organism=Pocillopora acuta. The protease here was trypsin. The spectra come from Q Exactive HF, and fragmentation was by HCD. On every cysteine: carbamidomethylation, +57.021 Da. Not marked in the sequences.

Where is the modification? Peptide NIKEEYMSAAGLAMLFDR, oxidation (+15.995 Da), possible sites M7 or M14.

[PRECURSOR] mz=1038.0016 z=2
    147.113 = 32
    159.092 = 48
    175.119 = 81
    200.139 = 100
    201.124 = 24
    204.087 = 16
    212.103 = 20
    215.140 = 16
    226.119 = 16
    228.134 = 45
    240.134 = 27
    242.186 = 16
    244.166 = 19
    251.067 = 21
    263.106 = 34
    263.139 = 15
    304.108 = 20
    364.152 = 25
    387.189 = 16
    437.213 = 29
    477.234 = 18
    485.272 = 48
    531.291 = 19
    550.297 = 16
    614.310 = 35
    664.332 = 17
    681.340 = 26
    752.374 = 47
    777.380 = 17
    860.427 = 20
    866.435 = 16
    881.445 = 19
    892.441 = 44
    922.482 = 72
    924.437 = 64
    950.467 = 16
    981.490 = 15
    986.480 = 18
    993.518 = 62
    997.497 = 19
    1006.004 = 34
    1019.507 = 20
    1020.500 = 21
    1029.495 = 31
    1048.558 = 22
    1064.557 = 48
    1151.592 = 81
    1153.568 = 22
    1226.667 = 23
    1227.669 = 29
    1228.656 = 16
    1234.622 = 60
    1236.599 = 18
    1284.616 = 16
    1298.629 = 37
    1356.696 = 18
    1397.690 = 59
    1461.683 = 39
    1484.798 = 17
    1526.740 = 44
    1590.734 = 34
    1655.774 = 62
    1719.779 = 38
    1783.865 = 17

y8 at 922.482, y9 at 993.518 and y11 at 1151.592: consistent with M7, not with M14. The modification sits at M7, so the peptide is NIKEEYM(+15.99)SAAGLAMLFDR.

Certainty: secure
Peaks accounted for: [(175.12, "y1"), (200.14, "a2"), (228.13, "b2"), (242.19, "IK internal"), (387.19, "KEE internal"), (437.21, "y3"), (485.27, "b4"), (550.30, "y4"), (614.31, "b5"), (681.34, "y5"), (752.37, "y6"), (777.38, "b6"), (892.44, "y16-CH4SO^2"), (922.48, "y8"), (924.44, "y16^2"), (993.52, "y9"), (1006.00, "parent-CH4SO^2"), (1029.50, "parent-NH3^2"), (1064.56, "y10"), (1151.59, "y11"), (1234.62, "y12-CH4SO"), (1298.63, "y12"), (1397.69, "y13-CH4SO"), (1461.68, "y13"), (1526.74, "y14-CH4SO"), (1590.73, "y14"), (1655.77, "y15-CH4SO"), (1719.78, "y15"), (1783.87, "y16-CH4SO")]